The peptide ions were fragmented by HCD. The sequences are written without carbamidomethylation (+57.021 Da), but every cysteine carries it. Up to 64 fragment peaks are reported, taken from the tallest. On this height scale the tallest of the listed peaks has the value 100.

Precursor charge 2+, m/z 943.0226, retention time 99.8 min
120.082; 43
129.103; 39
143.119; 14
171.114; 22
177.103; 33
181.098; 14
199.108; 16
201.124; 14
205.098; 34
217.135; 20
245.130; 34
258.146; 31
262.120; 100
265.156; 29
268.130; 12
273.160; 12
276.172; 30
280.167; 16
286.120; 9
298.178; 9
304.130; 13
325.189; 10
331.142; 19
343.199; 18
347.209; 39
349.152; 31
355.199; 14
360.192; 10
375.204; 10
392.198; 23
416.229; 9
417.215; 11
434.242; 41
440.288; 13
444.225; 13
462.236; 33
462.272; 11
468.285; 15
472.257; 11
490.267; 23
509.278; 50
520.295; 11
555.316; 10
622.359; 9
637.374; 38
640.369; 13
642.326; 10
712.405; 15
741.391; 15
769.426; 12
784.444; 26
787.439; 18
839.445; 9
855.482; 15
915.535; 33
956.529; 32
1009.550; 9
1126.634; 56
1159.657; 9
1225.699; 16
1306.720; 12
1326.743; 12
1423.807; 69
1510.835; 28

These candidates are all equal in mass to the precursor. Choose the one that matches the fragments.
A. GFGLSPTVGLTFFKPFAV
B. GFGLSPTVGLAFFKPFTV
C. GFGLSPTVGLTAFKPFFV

C. Series b and y, matched ions: 12 for A, 11 for B and 16 for C.

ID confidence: near certain
What each peak is:
| m/z | ion |
|---|---|
| 120.082 | F immonium |
| 143.119 | internal-GL-CO |
| 171.114 | internal-GL |
| 177.103 | a2 |
| 181.098 | internal-PT-H2O |
| 199.108 | internal-PT |
| 201.124 | internal-LS |
| 205.098 | b2 |
| 217.135 | internal-PF-CO |
| 245.130 | internal-PF |
| 258.146 | internal-GLS |
| 262.120 | b3 |
| 265.156 | y2 |
| 276.172 | internal-FK |
| 280.167 | internal-LSP-H2O |
| 298.178 | internal-LSP |
| 343.199 | internal-GLTA |
| 347.209 | a4 |
| 355.199 | internal-GLSP |
| 375.204 | b4 |
| 392.198 | internal-PFF |
| 434.242 | a5 |
| 444.225 | b5-H2O |
| 462.236 | b5 |
| 468.285 | internal-PTVGL |
| 509.278 | y4 |
| 520.295 | internal-FKPF |
| 637.374 | y5 |
| 642.326 | b7-H2O |
| 712.405 | y13^2 |
| 741.391 | b8-H2O |
| 784.444 | y6 |
| 855.482 | y7 |
| 956.529 | y8 |
| 1126.634 | y10 |
| 1225.699 | y11 |
| 1326.743 | y12 |
| 1423.807 | y13 |
| 1510.835 | y14 |